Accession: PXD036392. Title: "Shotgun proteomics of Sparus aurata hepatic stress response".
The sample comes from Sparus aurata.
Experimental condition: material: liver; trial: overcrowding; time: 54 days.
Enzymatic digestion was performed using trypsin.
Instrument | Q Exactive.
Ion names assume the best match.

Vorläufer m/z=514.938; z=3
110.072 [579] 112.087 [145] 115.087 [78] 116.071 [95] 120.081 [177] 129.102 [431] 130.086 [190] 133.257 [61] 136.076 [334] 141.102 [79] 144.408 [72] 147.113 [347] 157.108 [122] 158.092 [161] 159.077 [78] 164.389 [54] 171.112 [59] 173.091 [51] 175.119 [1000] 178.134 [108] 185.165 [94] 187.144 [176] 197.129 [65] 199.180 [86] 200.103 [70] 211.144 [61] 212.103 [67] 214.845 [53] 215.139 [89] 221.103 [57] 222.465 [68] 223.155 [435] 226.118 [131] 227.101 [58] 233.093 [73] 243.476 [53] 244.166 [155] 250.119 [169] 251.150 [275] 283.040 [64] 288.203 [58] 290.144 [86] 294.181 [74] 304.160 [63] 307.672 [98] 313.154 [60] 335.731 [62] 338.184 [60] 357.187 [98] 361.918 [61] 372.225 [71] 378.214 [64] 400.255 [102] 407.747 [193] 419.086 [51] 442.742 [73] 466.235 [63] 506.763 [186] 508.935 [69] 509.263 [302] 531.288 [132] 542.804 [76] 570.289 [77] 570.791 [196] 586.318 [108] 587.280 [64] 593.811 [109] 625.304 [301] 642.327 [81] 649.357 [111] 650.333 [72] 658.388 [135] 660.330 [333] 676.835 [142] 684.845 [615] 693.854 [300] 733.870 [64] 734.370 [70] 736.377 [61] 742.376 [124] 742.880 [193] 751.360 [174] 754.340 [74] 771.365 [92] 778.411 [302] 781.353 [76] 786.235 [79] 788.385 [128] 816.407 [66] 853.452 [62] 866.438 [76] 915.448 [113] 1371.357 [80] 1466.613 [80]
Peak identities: 175.119 y_1 +R, 290.144 y_2 +D, 531.288 y_4 +QL, 660.330 y_5 +E, 788.385 y_6 +Q, 593.811 y_9(2+) +REL, 693.854 y_11(2+) +AE, 357.187 b_3 +RAE, 642.327 b_5 +RE, 378.214 b_6(2+) +L, 506.763 b_8(2+) +QE, 570.791 b_9(2+) +Q, 684.845 b_11(2+) +LD, 157.108 y_1-H2O, 158.092 y_1-NH3, 771.365 y_6-NH3, 625.304 b_5-NH3, 313.154 b_5-NH3(2+), 866.438 b_7-NH3, 508.935 p-H2O(3+), 509.263 p-NH3(3+), 112.087 R-NH3 immonium
Top candidate: RAERELQEQLDR
Confidence in the match: 0.99
Modified residues: none
Molecular formula: C62H107N23O23
Protein match: Ezrin a (EZR, A0A671WU50)
Organism: Sparus aurata
Precursor neutral mass: 1541.792 Da
Order not fixed by the main ion series: A2-E3, R4-E5